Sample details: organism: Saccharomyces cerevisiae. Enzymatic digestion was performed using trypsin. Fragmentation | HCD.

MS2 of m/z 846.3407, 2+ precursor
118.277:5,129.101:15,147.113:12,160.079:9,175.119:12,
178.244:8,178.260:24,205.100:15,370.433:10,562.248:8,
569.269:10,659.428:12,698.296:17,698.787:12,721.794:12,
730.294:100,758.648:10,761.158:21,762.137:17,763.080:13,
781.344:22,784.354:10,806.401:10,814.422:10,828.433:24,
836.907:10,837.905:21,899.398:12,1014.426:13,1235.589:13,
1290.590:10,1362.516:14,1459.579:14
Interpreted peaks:
m/z 129.101: y1-H2O
m/z 147.113: y1
m/z 205.100: a2
m/z 569.269: y5
m/z 698.296: y13-CH4SO++
m/z 721.794: y13-NH3++
m/z 730.294: y13++
m/z 784.354: y7
m/z 899.398: y8
m/z 1014.426: y9
m/z 1362.516: y12
m/z 1459.579: y13
Sequence: MTPSNM[Oxidation]DDNTSGFMK, probability 99%
Modified residues: oxidation on M6; Elemental formula: C67H106N18O27S3; Calculated mass: 1690.6637 Da; Matched intensity: 47%; Cleavages seen: 7 of 14; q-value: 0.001; Residues the ladder does not order: M1-T2, S4-M6, N9-T10, S11-M14